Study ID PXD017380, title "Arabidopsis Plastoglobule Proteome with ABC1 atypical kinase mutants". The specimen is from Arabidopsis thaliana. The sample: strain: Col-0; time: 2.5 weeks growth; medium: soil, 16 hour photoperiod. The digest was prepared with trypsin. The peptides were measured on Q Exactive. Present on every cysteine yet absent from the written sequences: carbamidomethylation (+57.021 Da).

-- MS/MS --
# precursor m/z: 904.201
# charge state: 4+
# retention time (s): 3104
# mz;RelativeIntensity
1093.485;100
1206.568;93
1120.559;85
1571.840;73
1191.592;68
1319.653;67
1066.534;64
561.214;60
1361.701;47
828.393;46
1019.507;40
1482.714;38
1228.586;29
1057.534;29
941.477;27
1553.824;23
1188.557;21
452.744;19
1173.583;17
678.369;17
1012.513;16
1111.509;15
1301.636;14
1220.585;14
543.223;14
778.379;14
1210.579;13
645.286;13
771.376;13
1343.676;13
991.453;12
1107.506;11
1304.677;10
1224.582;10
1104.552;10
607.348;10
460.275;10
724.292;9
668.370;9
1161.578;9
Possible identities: unidentified
Measured neutral mass: 3612.775 Da